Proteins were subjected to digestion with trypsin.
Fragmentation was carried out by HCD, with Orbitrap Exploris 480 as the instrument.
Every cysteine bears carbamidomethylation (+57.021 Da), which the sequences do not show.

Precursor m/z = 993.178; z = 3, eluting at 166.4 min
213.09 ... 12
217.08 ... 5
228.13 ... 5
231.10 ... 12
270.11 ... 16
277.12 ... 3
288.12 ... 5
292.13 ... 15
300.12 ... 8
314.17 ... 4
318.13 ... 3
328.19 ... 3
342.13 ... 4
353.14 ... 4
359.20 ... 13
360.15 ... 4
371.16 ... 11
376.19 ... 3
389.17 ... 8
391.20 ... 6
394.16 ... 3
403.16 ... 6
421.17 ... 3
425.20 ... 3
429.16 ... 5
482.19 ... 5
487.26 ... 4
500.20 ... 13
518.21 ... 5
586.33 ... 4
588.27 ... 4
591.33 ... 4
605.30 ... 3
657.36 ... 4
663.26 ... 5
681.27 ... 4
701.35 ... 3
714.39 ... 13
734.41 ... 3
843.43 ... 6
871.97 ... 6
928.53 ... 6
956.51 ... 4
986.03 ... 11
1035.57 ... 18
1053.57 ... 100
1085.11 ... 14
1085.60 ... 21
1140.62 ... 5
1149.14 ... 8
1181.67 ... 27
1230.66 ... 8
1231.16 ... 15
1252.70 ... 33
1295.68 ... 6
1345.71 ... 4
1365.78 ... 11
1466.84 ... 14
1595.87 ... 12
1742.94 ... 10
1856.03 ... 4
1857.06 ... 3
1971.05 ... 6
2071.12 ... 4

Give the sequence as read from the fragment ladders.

Since the precursor at m/z 993.178 has charge 3+, its neutral mass is 2976.512 Da.

y series read C-terminus first; origin at water plus a proton (19.018):
y? 359.20: +340.18 = a gap, left open
y? 487.26: +128.06 = Q
y? 586.33: +99.07 = V
y? 657.36: +71.03 = A
y? 714.39: +57.03 = G
y? 843.43: +129.04 = E
y? 956.51: +113.08 = L/I
y? 1053.57: +97.06 = P
y? 1181.67: +128.10 = K
y? 1252.70: +71.03 = A
y? 1365.78: +113.08 = L/I
y? 1466.84: +101.06 = T
y? 1595.87: +129.03 = E
y? 1742.94: +147.07 = F
y? 1856.03: +113.09 = L/I
y? 1971.05: +115.02 = D
Delta (MH+ - last y): 1006.47 = a gap, left open

b series (read from the N-terminus; start 1.007, a proton):
b? 288.12: +287.11 = a gap that could be T + W
b? 389.17: +101.05 = T
b? 518.21: +129.04 = E
b? 681.27: +163.06 = Y

Given the precursor mass, the b ion at 681.27 and the y ion at 1971.05 break bonds that are 326.21 apart: a gap, left open

Together the steps give [287.11]TEY[326.21]DLFETLAKPLEGAVQ[340.18], with each open stretch written as its mass. L stands for leucine or isoleucine, which have the same mass.

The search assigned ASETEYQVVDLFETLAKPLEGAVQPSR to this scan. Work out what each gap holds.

287.11 = ASE (calculated 287.112)
326.21 = QVV (calculated 326.195)
340.18 = PSR (calculated 340.186)
Whole peptide: calculated 2976.508 Da, measured 2976.512.

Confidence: 0.99
Assignments: 213.09 int ET-H2O | 217.08 int SE | 228.13 int QV | 231.10 int ET | 270.11 b3-H2O | 277.12 int FE | 288.12 b3 | 292.13 int YQ | 300.12 int SET-H2O | 314.17 int VVD | 318.13 int SET | 328.19 int VDL | 359.20 y3 | 371.16 b4-H2O | 376.19 int DLF | 389.17 b4 | 391.20 int YQV | 394.16 int TEY | 403.16 int EYQ-H2O | 421.17 int EYQ | 487.26 y4 | 500.20 b5-H2O | 518.21 b5 | 586.33 y5 | 591.33 y11++ | 657.36 y6 | 663.26 b6-H2O | 681.27 b6 | 714.39 y7 | 843.43 y8 | 871.97 y16++ | 928.53 y17++ | 956.51 y9 | 986.03 y18++ | 1035.57 y19++ | 1053.57 y10 | 1085.11 y20++ | 1140.62 y21-NH3++ | 1149.14 y21++ | 1181.67 y11 | 1230.66 y22++ | 1231.16 y22++ isotope | 1252.70 y12 | 1345.71 y24++ | 1365.78 y13 | 1466.84 y14 | 1595.87 y15 | 1742.94 y16 | 1856.03 y17 | 1971.05 y18